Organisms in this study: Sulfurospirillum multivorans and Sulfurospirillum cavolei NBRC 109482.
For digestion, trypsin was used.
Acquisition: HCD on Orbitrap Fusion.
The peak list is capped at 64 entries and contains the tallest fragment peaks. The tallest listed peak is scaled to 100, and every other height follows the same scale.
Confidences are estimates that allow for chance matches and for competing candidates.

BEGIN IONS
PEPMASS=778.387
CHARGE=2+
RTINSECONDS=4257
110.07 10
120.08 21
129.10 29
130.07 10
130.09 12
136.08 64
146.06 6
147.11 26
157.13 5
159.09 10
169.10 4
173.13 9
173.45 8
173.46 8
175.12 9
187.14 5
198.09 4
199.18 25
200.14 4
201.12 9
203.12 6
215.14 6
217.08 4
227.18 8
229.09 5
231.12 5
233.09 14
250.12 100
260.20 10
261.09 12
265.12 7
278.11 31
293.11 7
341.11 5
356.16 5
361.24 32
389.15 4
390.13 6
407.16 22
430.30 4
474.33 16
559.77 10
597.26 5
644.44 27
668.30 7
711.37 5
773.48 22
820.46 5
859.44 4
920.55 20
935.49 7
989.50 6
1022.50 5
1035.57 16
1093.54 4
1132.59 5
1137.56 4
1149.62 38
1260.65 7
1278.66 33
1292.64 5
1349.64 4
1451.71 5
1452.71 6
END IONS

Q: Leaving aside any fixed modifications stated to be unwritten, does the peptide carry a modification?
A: No, there is none to report.

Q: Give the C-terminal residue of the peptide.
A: It is lysine (K).

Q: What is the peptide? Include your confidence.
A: NYENDFEGLITLK
ID confidence: 0.99

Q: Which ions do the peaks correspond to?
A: a2 at 250.12, imm(Y) at 136.08, y10 at 1149.62, y11 at 1278.66, y3 at 361.24, b2 at 278.11, y1-H2O at 129.10, y6 at 644.44, y1 at 147.11, int LI-CO at 199.18, b3 at 407.16, y7 at 773.48, imm(F) at 120.08, y8 at 920.55, y4 at 474.33, y9 at 1035.57, b2-NH3 at 261.09, y1-NH3 at 130.09, y2 at 260.20, int LI at 227.18, int YE-CO at 265.12, y11-H2O at 1260.65, int YE at 293.11, b3-NH3 at 390.13, int IT at 215.14, int IT-CO at 187.14, y10-NH3 at 1132.59, b3-H2O at 389.15

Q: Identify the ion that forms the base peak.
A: Ion: a2. m/z: 250.12. Corresponds to the first 2 residues (NY), charge 1+, minus CO.